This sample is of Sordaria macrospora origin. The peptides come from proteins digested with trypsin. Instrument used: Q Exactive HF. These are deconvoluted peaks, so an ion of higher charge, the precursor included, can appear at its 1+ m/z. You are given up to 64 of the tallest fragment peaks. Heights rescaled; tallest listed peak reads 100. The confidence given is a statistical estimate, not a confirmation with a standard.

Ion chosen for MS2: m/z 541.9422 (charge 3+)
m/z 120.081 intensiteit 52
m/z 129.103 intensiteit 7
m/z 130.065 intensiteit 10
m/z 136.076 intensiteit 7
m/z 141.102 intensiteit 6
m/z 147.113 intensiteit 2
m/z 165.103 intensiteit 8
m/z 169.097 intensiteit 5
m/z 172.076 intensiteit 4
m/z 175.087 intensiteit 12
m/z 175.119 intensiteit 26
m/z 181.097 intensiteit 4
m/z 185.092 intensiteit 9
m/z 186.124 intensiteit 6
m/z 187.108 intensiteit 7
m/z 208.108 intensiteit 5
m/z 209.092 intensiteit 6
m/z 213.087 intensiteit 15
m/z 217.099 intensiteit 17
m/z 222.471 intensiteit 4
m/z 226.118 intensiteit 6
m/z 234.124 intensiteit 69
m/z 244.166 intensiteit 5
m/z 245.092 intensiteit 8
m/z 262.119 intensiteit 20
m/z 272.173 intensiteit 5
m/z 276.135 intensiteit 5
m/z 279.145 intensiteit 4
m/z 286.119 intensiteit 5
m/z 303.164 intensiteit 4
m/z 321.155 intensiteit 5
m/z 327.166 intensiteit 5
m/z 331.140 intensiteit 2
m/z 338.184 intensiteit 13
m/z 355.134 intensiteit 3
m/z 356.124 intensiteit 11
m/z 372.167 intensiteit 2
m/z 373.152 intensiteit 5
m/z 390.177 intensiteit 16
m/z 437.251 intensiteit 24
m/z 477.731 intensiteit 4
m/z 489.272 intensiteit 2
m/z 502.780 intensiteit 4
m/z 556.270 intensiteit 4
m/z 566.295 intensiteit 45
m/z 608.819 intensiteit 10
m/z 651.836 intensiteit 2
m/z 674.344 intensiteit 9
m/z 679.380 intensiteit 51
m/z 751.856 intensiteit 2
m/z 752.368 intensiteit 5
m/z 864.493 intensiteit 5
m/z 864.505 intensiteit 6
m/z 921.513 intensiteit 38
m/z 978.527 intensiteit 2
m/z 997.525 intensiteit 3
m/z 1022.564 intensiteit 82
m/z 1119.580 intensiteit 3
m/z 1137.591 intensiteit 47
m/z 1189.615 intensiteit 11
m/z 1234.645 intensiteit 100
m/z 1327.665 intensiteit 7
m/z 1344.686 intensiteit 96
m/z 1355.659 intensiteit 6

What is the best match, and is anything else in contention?
  NFQPDTGK(cam)IEVYR | strong

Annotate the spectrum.
y10+ 1234.645; y11-H2O+ 1344.686; y8+ 1022.564; a2+ 234.124; imm(F) 120.081; y5+ 679.380; y9+ 1137.591; y4+ 566.295; y7+ 921.513; y1+ 175.119; y3+ 437.251; b2+ 262.119; b3+ 390.177; internal-PD 213.087; y2+ 338.184; y10-H2O++ 608.819; internal-PD-CO 185.092; b2-NH3+ 245.092; imm(Y) 136.076; internal-QP 226.118; y6+ 864.493; b3-NH3+ 373.152; internal-FQ 276.135; y2-NH3+ 321.155; internal-PDTGK(cam) 556.270; y8-H2O++ 502.780; y9-H2O+ 1119.580; b3-H2O+ 372.167